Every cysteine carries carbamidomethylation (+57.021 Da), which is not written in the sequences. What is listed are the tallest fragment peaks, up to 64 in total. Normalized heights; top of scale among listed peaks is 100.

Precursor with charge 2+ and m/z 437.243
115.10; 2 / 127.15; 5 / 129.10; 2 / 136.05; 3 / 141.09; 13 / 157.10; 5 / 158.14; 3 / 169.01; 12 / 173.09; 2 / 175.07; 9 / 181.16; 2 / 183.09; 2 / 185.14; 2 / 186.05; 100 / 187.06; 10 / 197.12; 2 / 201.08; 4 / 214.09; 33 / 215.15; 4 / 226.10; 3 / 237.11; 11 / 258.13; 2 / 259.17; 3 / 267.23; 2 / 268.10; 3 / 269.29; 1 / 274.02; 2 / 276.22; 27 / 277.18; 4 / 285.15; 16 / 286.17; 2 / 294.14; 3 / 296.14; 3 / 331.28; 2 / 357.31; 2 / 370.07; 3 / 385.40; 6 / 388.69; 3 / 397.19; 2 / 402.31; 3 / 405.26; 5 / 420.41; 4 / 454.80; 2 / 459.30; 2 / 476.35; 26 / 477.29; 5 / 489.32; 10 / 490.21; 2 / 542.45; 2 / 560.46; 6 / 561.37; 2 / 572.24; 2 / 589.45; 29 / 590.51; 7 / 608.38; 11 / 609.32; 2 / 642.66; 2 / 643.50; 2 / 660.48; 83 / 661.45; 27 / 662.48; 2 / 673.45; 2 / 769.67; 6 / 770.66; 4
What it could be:
  NVALAETR [very strong]
Mods: none; Molecular formula: C36H64N12O13; Protein: 4-hydroxy-tetrahydrodipicolinate reductase (dapB, A0A1S1P516); Position in protein: 178-185; Organism: Methylorubrum extorquens; Precursor neutral mass: 872.471 Da; Order not fixed by the main ion series: N1-V2
Identified fragments: 157.10 = y1-H2O | 175.07 = y1 | 186.05 = a2 | 214.09 = b2 | 258.13 = y2-H2O | 259.17 = y2-NH3 | 267.23 = b3-H2O | 268.10 = b3-NH3 | 276.22 = y2 | 285.15 = b3 | 405.26 = y3 | 476.35 = y4 | 477.29 = y4 isotope | 589.45 = y5 | 590.51 = y5 isotope | 660.48 = y6 | 661.45 = y6 isotope

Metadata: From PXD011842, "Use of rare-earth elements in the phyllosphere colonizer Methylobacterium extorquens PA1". organism=Methylorubrum extorquens PA1. Recorded for this sample: strain: PA1; material: bacterial cells. The proteins had been digested by trypsin. Fragmentation was carried out by HCD, with Orbitrap Fusion as the instrument. Fragments were measured at unit resolution, so match them within 0.5 m/z.